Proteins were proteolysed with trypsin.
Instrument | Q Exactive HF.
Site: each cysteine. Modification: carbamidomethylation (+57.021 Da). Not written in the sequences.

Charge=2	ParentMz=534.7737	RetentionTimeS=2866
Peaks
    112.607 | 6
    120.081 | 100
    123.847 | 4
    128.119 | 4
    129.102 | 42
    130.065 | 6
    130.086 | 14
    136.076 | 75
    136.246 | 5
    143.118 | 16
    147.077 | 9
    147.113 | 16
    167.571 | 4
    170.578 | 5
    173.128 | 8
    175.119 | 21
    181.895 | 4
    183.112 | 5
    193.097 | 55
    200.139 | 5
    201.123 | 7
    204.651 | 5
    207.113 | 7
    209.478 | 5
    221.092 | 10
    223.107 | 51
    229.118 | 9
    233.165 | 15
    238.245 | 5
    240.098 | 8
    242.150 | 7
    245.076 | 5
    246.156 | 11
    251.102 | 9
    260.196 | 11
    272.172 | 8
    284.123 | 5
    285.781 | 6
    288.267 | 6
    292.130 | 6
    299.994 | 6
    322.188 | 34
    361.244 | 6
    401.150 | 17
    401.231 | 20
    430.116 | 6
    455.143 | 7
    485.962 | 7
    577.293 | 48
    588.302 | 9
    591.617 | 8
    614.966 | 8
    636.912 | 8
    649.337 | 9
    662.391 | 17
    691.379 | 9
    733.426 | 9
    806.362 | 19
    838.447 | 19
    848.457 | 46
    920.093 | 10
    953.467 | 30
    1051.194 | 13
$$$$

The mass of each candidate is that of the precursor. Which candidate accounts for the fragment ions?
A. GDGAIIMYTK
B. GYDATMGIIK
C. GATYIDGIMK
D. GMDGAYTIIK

Which one? B, GYDATMGIIK. In terms of matched b and y ions, the counts are 1 for A, 6 for B, 1 for C and 2 for D.

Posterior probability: 0.99
Matched peaks:
y(1) 147.113
y(2) 260.196
y(6) 662.391
y(7) 733.426
y(8) 848.457
b(2) 221.092
y(1)-H2O 129.102
y(1)-NH3 130.086
a(2) 193.097
immonium Y 136.076